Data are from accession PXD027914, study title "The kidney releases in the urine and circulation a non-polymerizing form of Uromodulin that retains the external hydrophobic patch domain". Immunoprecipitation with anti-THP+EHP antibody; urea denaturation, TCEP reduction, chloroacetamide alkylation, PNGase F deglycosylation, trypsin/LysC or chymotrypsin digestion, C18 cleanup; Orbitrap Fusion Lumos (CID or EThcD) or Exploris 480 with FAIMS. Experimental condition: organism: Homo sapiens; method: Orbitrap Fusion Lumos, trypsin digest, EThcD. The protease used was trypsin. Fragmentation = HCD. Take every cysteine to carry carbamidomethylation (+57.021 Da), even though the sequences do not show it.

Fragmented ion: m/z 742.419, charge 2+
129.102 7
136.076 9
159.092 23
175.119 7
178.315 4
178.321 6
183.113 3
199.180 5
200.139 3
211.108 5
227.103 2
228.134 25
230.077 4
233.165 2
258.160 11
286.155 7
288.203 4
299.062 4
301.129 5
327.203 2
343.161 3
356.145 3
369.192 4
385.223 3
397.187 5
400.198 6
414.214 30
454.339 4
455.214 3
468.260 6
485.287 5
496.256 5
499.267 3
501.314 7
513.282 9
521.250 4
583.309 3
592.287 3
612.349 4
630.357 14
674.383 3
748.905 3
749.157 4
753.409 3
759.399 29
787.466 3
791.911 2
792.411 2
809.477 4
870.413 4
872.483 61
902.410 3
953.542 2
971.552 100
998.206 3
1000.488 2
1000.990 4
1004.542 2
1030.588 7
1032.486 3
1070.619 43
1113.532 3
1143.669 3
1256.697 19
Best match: LNWVVLEENVLR
Confidence: almost certain, 99%
Molecular formula: C68H110N18O19 | Intensity explained: 76% | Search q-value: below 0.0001 | Neutral mass: 1482.823 Da | Order not fixed by the main ion series: L1-N2, N9-V10
Peak labels: 175.119 = y1 | 288.203 = y2 | 501.314 = y4 | 630.357 = y5 | 759.399 = y6 | 872.483 = y7 | 971.552 = y8 | 1070.619 = y9 | 1256.697 = y10 | 228.134 = b2 | 414.214 = b3 | 513.282 = b4 | 612.349 = b5 | 953.542 = y8-H2O | 211.108 = b2-NH3 | 397.187 = b3-NH3 | 496.256 = b4-NH3 | 200.139 = a2 | 485.287 = a4 | 258.160 = int. WV-CO | 286.155 = int. WV | 301.129 = int. NW | 327.203 = int. NVL | 343.161 = int. ENV | 385.223 = int. WVV | 400.198 = int. NWV | 499.267 = int. NWVV | 159.092 = immonium W